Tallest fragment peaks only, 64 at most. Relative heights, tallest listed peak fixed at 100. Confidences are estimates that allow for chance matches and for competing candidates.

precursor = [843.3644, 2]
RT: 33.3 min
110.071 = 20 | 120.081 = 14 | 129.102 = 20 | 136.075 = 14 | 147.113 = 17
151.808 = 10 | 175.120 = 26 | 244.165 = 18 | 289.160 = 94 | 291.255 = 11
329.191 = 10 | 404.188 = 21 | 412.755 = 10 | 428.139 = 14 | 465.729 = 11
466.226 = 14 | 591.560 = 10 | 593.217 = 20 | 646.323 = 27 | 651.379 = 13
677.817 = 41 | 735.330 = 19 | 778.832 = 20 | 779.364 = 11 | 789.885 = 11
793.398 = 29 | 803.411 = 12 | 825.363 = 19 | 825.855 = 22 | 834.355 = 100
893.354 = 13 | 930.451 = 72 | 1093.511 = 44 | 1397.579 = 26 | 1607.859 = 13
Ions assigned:
mz,ion
175.12,y(1) +R
289.16,y(2) +N
404.19,y(3) +D
646.32,y(4) +K(gg)
793.40,y(5) +F
930.45,y(6) +H
465.73,y(6)++
1093.51,y(7) +Y
677.82,y(9)++ +NF
735.33,y(10)++ +D
778.83,y(11)++ +S
593.22,b(5)
893.35,b(7) +YH
1397.58,b(10) +FK(gg)D
428.14,b(4)-H2O
834.36,precursor-H2O++
110.07,imm(H)
120.08,imm(F)
136.08,imm(Y)
Potential peptides:
1) ESDNFYHFK(gg)DNR, probability 90%
Mods: a diglycine remnant of ubiquitin on K9 | Molecular formula: C73H100N22O25 | Calculated monoisotopic mass: 1684.7230 Da | Mass error: -5.2 ppm | Observed mass: 1684.714 Da | Order taken from the database: N4-F5

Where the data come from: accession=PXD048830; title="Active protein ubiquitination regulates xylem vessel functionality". The sample was taken from Arabidopsis thaliana. Urea lysis, filter-aided trypsin digestion, K-ε-GG immunoaffinity enrichment of ubiquitinated peptides, label-free; EASY-nLC 1200 C18 115 min gradient, Q Exactive Plus, data-dependent TOP15. Recorded for this sample: material: seedling; treatment: dexamethasone (DEX); dose: 10 uM; time: 6 h; medium: Murashige and Skoog medium; extract: ubiquitin remnant (K-ε-GG) peptide immunoprecipitation. The digest was prepared with trypsin. Spectra were recorded on Q Exactive Plus using HCD fragmentation.